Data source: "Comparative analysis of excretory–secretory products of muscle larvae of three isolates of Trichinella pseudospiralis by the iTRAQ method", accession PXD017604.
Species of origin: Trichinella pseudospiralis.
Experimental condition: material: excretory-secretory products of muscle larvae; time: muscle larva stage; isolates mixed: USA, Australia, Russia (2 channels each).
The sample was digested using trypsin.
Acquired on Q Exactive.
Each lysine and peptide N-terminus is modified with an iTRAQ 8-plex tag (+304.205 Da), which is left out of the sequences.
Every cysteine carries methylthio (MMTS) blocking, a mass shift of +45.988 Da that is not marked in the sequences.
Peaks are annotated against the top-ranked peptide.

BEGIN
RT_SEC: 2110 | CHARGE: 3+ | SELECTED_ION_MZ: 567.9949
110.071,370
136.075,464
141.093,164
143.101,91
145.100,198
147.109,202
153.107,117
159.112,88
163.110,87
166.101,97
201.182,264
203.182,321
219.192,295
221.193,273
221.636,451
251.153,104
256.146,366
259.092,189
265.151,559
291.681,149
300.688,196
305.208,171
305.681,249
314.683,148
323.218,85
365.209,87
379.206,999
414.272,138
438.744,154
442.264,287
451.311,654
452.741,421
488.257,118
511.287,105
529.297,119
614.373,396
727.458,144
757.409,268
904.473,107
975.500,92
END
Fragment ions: y1 +K (451.311); y2 +Y (614.373); y3 +L (727.458); b1 +H (442.264); b1^2+ (221.636); b2 +S (529.297); b2^2+ (265.151); b3^2+ +V (314.683); b4 +E (757.409); b4^2+ (379.206); b5 +F (904.473); b5^2+ (452.741); b6 +A (975.500); b6^2+ (488.257); b2-H2O (511.287); b2-H2O^2+ (256.146); b3-H2O^2+ (305.681); a1 (414.272); Imm-H (110.071); Imm-Y (136.075); intact tag (305.208)
Peptide matches:
* HSVEFALYK [0.99]
Modifications: only the fixed ones
Elemental formula: C66[13C]14H124N18[15N]2O20
Theoretical neutral mass: 1700.9711 Da
Matched intensity: 68%
Backbone bonds with an ion: 8 of 8
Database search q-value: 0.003
Measured neutral mass: 1700.963 Da
Peptide ends: one end was not made by the enzyme